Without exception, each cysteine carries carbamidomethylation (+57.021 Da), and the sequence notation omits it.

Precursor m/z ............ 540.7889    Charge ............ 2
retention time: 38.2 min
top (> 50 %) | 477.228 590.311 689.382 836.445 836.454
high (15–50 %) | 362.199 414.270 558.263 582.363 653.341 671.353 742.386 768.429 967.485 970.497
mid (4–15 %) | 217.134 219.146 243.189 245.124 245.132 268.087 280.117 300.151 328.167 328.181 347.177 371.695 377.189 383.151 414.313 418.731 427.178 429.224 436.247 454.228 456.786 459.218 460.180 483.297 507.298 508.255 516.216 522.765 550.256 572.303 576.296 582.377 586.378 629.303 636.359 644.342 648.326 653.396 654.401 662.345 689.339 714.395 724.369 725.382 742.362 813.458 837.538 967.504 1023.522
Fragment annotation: 362.199 = y3+ | 477.228 = y4+ | 590.311 = y5+ | 689.382 = y6+ | 836.454 = y7+ | 418.731 = y7++ | 967.485 = y8+ | 245.132 = b2+ | 459.218 = y4-H2O+ | 572.303 = y5-H2O+ | 217.134 = a2+
Matches:
#1 IMFVIDTNK | 99%
Elemental formula: C49H81N11O14S | Calculated monoisotopic mass: 1079.5685 Da | Mass error: -4.9 ppm | Bonds covered: 6 of 8 | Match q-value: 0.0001 | Neutral mass: 1079.563 Da | Peptide ends: one end was not made by the enzyme | Stretches of unproven order: T7-K9

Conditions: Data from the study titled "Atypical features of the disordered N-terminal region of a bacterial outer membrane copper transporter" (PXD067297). Species: Caulobacter vibrioides NA1000. Sample conditions: strain: NA1000; medium: PYE. Proteolysis was carried out with trypsin. The mass spectrometer was timsTOF Pro.